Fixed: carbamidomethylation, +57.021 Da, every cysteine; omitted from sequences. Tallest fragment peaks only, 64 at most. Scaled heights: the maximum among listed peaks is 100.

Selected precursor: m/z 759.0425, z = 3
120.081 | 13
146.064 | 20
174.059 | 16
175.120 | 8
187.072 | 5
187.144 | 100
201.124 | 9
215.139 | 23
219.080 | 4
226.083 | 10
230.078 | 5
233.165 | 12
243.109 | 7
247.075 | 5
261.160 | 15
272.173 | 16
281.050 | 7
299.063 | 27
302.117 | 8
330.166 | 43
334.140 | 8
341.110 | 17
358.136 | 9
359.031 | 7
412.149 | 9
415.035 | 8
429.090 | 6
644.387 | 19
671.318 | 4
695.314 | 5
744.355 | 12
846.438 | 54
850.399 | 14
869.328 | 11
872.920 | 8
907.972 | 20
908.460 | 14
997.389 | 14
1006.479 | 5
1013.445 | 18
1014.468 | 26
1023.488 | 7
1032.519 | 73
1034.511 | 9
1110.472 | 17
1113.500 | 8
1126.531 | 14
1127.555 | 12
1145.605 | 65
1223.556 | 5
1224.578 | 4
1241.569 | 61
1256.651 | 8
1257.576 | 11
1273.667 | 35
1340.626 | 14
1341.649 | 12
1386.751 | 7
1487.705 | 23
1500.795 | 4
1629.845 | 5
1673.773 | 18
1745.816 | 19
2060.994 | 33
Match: TLDMGQENLQLWSDNNIRK
ID confidence: secure, 99%
Modifications: none | Formula: C96H155N29O33S | Monoisotopic mass: 2274.1063 Da | Intensity explained: 46% | Cleavages seen: 11 of 18 | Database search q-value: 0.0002
Identified fragments: a2 187.144, b2 215.139, DM-CO internal 219.080, DN internal 230.078, DM internal 247.075, b3 330.166, y5 644.387, y7 846.438, y15++ 907.972, y8 1032.519, b10-NH3 1113.500, y9 1145.605, y10-NH3 1256.651, y10 1273.667, y11 1386.751, y12 1500.795, y13 1629.845, y17 2060.994

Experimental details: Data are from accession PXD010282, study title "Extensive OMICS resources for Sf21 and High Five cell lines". Organisms in this study: Spodoptera frugiperda and Trichoplusia ni. Recorded for this sample: strain: High Five; material: cells; extract: tryptic peptides, high pH reversed-phase prefractionated; method: MaxQuant Andromeda peak list, HCD FTMS. Peptides were generated by digestion with trypsin. The peak lists were processed by MaxQuant, which moves fragments of known charge to their 1+ m/z.